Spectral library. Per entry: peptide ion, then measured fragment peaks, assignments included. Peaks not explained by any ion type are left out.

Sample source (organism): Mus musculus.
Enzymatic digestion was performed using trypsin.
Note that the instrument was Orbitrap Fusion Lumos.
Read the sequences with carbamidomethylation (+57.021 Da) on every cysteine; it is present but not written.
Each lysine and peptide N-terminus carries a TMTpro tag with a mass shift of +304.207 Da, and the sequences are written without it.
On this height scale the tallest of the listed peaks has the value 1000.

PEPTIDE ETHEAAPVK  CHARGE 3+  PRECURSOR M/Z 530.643
  (110.071 | 625) <immonium H>
  (211.119 | 37) <internal TH-CO>
  (239.114 | 60) <internal TH>
  (267.109 | 30) <internal HE>
  (305.214 | 121) <cleaved tag>
  (324.224 | 71) <y3^2>
  (368.156 | 35) <internal THE>
  (406.262 | 56) <a1>
  (427.720 | 40) <b5-H2O^2>
  (434.257 | 347) <b1>
  (451.320 | 750) <y1>
  (472.243 | 33) <b6^2>
  (507.309 | 74) <a2>
  (517.294 | 164) <b2-H2O>
  (535.304 | 733) <b2>
  (550.388 | 281) <y2>
  (644.368 | 925) <a3>
  (647.440 | 507) <y3>
  (654.353 | 141) <b3-H2O>
  (672.363 | 1000) <b3>
  (718.477 | 97) <y4>
  (773.410 | 212) <a4>
  (789.515 | 37) <y5>
  (801.406 | 974) <b4>
  (872.442 | 422) <b5>
  (943.478 | 28) <b6>
Estimated probability: 0.99

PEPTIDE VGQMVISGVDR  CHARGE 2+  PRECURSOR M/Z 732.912
  (112.087 | 53) <immonium R-NH3>
  (158.092 | 122) <y1-NH3>
  (175.119 | 1000) <y1>
  (273.119 | 150) <y2-NH3>
  (290.146 | 64) <y2>
  (305.215 | 350) <cleaved tag>
  (317.128 | 189) <internal GQM>
  (359.157 | 56) <internal SGVD>
  (359.174 | 53) <internal QMV>
  (376.288 | 262) <a1>
  (404.283 | 257) <b1>
  (416.197 | 170) <internal GQMV>
  (446.236 | 185) <y4>
  (461.304 | 96) <b2>
  (516.243 | 101) <y5-NH3>
  (533.269 | 190) <y5>
  (589.364 | 377) <b3>
  (646.353 | 135) <y6>
  (720.405 | 390) <b4>
  (745.423 | 161) <y7>
  (819.473 | 217) <b5>
  (876.463 | 92) <y8>
  (1004.520 | 68) <y9>
  (1061.543 | 413) <y10>
Estimated probability: 0.99

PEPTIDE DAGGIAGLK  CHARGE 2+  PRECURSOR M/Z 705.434
  (305.214 | 787) <cleaved tag>
  (420.241 | 818) <b1>
  (451.320 | 1000) <y1>
  (463.283 | 98) <a2>
  (491.278 | 341) <b2>
  (548.300 | 175) <b3>
  (564.404 | 115) <y2>
  (577.330 | 59) <a4>
  (605.322 | 714) <b4>
  (621.426 | 349) <y3>
  (690.411 | 421) <a5>
  (692.464 | 316) <y4>
  (718.406 | 449) <b5>
  (789.443 | 317) <b6>
  (805.543 | 71) <y5>
  (846.465 | 384) <b7>
  (919.595 | 92) <y7>
  (931.552 | 69) <a8>
  (959.549 | 170) <b8>
  (990.627 | 120) <y8>
Estimated probability: 0.99